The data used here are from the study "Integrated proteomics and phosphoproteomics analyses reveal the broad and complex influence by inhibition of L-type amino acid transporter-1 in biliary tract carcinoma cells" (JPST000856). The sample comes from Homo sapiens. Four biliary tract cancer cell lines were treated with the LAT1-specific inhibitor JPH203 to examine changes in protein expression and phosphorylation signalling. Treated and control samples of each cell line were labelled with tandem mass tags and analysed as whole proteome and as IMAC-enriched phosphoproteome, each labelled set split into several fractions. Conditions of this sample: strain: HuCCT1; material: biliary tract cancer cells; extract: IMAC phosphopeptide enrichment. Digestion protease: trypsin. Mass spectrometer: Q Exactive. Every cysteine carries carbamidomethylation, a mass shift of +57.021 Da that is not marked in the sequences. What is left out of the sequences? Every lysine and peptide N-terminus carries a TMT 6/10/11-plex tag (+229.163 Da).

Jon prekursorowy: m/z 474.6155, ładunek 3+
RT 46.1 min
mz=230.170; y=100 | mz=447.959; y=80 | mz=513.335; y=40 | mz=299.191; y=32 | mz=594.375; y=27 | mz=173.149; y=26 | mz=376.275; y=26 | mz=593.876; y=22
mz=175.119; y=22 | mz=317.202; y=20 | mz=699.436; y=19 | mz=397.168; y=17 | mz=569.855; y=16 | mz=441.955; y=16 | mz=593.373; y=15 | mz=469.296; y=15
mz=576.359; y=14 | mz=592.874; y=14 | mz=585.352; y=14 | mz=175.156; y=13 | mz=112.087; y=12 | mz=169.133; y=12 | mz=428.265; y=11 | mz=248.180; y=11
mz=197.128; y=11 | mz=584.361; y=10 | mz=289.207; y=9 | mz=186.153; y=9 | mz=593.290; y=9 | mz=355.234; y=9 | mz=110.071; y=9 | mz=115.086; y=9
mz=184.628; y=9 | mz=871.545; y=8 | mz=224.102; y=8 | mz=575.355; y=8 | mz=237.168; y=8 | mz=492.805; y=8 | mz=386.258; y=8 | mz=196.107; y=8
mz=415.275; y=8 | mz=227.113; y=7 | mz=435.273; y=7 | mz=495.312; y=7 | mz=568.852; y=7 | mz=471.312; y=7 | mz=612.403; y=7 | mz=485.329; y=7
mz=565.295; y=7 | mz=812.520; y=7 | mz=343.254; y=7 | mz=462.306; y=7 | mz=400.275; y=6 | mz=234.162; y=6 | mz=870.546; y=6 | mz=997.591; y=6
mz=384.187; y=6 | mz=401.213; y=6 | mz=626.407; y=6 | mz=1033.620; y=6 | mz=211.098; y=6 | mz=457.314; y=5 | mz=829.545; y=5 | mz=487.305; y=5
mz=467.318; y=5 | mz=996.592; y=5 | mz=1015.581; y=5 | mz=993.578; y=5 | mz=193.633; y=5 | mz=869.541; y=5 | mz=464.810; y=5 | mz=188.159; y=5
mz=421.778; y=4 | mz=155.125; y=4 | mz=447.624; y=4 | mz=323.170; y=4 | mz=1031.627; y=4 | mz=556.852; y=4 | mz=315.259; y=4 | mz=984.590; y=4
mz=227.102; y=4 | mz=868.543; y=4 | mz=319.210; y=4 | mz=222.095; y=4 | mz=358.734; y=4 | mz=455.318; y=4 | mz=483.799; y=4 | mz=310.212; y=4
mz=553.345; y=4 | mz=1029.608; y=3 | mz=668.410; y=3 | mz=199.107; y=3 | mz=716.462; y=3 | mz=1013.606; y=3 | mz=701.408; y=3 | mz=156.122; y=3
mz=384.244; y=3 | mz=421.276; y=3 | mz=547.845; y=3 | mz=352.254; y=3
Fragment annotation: R-NH3 immonium = 112.087, y1+ = 175.119, intact tag = 230.170, b1+ = 397.168, y5++ = 415.275, p-H3PO4+++ = 441.955, y6++ = 464.810, b3-H3PO4+ = 495.312, y7++ = 513.335, a3+ = 565.295, b3+ = 593.290, y5-NH3+ = 812.520, y5+ = 829.545
Shortlist:
- S(ph)PVKTVPR (90%)
Chemical formula: C55[13C]8H111N14[15N]2O18P
Theoretical neutral mass: 1420.8209 Da
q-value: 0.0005
Order not fixed by the main ion series: K4-P7